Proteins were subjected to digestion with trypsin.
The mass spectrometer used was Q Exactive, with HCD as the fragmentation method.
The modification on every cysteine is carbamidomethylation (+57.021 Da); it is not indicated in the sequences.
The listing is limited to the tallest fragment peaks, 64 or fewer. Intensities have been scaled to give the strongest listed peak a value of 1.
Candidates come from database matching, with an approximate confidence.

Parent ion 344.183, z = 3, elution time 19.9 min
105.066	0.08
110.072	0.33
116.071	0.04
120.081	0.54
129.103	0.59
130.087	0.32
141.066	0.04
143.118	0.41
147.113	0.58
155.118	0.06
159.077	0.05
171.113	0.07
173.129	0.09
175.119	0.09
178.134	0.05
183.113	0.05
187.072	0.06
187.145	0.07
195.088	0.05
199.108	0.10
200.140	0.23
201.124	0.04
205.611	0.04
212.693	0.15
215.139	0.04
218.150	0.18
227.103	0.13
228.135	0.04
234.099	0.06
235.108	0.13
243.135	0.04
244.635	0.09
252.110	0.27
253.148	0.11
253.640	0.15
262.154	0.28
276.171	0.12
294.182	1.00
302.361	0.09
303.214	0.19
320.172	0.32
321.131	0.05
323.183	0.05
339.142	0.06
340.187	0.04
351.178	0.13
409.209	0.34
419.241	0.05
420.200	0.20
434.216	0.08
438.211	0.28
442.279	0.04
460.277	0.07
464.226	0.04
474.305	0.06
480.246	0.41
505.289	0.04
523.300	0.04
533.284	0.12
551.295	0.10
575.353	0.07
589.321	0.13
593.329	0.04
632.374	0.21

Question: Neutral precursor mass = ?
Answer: Taking the proton mass 1.00728 off the m/z and then multiplying by 3 gives 1029.527 Da.

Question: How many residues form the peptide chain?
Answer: 10 amino acid residues.

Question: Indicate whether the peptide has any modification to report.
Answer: No, none.

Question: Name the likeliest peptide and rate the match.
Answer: GGHVSLADFK - 0.99

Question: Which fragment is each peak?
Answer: 294.182 (y2), 129.103 (y1-H2O), 147.113 (y1), 120.081 (Imm-F), 480.246 (y4), 409.209 (y3), 110.072 (Imm-H), 130.087 (y1-NH3), 438.211 (b5), 252.110 (b3), 420.200 (b5-H2O), 351.178 (b4), 276.171 (y2-H2O), 533.284 (b6-H2O), 551.295 (b6), 173.129 (internal SL-CO), 187.072 (internal AD), 234.099 (b3-H2O), 159.077 (internal AD-CO), 195.088 (internal GH), 323.183 (a4), 183.113 (internal SL-H2O), 593.329 (y5), 523.300 (a6), 201.124 (internal SL)

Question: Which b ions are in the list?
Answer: b3, b4, b5 and b6.

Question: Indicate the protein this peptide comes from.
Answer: Lytic murein transglycosylase (JBK99_16355, A0AAN5TCH5), residues 168 to 177; the same sequence is also encoded elsewhere (other genes: 4).